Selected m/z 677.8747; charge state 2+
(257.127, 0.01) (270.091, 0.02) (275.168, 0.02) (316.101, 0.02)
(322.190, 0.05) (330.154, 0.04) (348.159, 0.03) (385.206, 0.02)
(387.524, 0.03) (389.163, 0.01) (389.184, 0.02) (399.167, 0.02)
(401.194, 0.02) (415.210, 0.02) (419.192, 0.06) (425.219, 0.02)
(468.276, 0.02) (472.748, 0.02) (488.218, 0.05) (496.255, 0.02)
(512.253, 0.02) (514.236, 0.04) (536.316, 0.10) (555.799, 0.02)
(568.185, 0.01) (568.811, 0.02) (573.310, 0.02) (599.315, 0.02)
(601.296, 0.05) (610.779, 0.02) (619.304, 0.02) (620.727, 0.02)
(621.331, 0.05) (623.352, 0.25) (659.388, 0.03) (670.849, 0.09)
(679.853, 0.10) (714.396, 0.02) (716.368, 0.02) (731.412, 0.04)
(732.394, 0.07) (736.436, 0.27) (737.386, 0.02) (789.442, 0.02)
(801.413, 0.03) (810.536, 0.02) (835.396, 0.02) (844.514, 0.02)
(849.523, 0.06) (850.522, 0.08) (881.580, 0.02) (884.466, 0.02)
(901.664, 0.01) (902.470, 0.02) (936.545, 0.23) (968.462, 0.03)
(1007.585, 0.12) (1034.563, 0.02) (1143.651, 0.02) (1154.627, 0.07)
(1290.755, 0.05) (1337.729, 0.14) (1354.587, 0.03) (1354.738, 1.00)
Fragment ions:
322.19: y2 +FR
536.32: y3 +K[+86.0368]
623.35: y4 +S
736.44: y5 +L
849.52: y6 +L
936.55: y7 +S
1007.59: y8 +A
1154.63: y9 +M[+15.9949]
621.33: y10++ +S
348.16: b3 +ISM[+15.9949]
419.19: b4 +A
619.30: b6 +SL
732.39: b7 +L
568.81: y9-H2O++
330.15: b3-H2O
488.22: b5-H2O
601.30: b6-H2O
714.40: b7-H2O
801.41: b8-H2O
1354.74: parent
Possible identities:
* ISM[+15.9949]ASLLSK[+86.0368]FR: fairly confident, 90%
Precursor error: +1.6 ppm
Explained intensity: 67%
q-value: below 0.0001
From protein: Solute carrier family 12 member 1 (Slc12a1, P55014)
Protein positions: 953-963
Species: Mus musculus
Precursor neutral mass: 1353.735 Da
Residues the ladder does not order: F10-R11

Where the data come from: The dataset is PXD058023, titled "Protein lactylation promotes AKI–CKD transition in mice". The sample was obtained from Mus musculus. Experimental condition: material: kidney. The proteins had been digested by trypsin. These spectra were measured on timsTOF Pro. Multiply charged fragments may be listed at their singly charged m/z, since the data were charge-deconvoluted.